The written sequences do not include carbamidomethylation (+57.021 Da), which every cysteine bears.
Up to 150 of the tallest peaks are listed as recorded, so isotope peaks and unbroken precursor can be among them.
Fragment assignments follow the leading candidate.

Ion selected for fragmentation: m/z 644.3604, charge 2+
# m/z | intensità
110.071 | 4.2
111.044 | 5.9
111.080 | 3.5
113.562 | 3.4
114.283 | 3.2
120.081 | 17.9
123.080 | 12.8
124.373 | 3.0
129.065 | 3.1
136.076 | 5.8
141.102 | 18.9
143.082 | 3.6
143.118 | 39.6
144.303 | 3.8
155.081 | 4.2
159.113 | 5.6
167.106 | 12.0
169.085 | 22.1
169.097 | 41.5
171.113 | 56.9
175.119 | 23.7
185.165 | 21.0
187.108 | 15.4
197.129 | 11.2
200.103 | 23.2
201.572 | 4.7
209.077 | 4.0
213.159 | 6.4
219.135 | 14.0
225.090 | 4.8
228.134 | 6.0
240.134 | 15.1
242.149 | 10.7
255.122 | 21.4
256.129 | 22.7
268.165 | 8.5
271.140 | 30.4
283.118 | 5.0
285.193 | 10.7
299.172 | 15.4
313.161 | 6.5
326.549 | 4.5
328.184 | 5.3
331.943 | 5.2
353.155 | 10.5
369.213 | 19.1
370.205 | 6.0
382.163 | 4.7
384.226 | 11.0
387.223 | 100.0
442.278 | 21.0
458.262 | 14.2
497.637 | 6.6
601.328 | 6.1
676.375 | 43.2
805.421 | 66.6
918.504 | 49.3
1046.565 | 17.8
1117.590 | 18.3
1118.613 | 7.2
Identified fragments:
805.421 y7
171.113 b2
918.504 y8
676.375 y6
143.118 a2
271.140 AAGA internal
175.119 y1
200.103 AAG internal
442.278 y4
1117.590 y11
120.081 imm(F)
1046.565 y10
299.172 b4
242.149 b3
268.165 PVA internal
370.205 b5
Interpretation: VAAGALESFPVAR, probability 90%
Formula: C58H94N16O17
Calculated mass: 1286.6983 Da
Precursor mass error: +6.2 ppm
Matched intensity: 46%
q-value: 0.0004
Observed mass: 1286.706 Da

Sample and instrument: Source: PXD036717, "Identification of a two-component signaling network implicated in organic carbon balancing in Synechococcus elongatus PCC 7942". Biological source: Synechococcus elongatus PCC 7942 = FACHB-805. The digestion used trypsin. The data come from Q Exactive. These are deconvoluted peaks, so an ion of higher charge, the precursor included, can appear at its 1+ m/z.